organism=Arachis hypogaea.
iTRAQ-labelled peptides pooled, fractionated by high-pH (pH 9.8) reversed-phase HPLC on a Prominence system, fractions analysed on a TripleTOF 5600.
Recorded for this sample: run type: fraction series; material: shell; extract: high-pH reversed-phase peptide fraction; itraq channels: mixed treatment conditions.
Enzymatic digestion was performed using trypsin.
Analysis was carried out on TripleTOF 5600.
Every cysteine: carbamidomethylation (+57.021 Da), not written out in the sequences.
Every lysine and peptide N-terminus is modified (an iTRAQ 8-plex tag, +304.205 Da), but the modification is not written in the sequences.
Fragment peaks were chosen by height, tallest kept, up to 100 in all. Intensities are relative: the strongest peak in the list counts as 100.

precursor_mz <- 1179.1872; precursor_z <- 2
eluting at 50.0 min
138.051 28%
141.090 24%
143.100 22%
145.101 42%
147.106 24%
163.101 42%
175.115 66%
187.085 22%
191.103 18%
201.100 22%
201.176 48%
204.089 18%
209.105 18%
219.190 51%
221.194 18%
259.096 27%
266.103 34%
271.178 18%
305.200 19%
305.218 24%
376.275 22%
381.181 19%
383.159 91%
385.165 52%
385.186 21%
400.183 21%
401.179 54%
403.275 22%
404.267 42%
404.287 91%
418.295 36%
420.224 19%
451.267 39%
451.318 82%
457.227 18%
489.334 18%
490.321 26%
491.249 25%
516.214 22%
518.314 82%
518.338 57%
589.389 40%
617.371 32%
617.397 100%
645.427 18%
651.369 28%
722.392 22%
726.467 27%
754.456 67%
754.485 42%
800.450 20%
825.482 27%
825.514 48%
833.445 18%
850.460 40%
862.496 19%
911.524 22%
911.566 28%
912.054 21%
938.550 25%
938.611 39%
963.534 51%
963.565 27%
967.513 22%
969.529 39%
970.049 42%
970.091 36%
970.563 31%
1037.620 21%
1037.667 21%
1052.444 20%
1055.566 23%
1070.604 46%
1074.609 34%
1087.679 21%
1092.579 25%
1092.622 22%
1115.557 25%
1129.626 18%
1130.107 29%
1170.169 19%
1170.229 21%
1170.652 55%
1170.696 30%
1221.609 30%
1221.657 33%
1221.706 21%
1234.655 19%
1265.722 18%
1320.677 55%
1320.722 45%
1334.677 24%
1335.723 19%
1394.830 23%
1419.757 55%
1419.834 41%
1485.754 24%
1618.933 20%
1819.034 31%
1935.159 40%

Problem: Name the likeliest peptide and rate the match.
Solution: VNVHALVVEELQAAEYLR
Match confidence: 0.99

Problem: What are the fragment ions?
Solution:
* 451.267 = y3 +YLR
* 722.392 = y6 +AAE
* 850.460 = y7 +Q
* 963.534 = y8 +L
* 1092.579 = y9 +E
* 1221.609 = y10 +E
* 1320.677 = y11 +V
* 1419.757 = y12 +V
* 404.287 = b1 +V
* 518.314 = b2 +N
* 617.397 = b3 +V
* 754.456 = b4 +H
* 825.482 = b5 +A
* 1037.667 = b7 +LV
* 1394.830 = b10 +VEE
* 271.178 = y2-NH3
* 1618.933 = b12-NH3
* 490.321 = a2
* 589.389 = a3
* 1170.169 = p-H2O^2+
* 1170.652 = p-NH3^2+
* 400.183 = QAAE internal